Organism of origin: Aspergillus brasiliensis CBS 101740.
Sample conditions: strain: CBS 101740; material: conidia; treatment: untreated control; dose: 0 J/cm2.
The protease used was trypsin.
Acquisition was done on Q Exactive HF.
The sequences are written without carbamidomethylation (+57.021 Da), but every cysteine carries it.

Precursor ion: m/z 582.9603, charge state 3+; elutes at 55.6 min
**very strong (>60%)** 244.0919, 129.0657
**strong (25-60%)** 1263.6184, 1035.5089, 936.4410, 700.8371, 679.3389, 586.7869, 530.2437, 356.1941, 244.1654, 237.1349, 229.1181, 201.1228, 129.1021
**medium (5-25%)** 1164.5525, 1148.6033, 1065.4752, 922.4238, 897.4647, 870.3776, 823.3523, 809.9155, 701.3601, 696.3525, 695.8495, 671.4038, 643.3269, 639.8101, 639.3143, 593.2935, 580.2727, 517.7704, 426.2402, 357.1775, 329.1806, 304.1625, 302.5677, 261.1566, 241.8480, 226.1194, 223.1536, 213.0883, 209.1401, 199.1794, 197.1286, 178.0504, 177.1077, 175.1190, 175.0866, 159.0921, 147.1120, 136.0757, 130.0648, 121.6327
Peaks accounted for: [(244.09, "b3"), (129.07, "b2"), (201.12, "y2-18"), (356.19, "y3"), (329.18, "a4"), (696.35, "b13^2+"), (897.46, "y8"), (639.81, "y11^2+ M+1"), (695.85, "y12^2+"), (517.77, "y9^2+"), (357.18, "b4"), (809.92, "y14^2+"), (639.31, "y11^2+")]
What it could be: {"GADLLNEHVDEVVHVT": "90%"}
Chemical formula: C75H119N21O27 | Bonds covered: 7 of 15 | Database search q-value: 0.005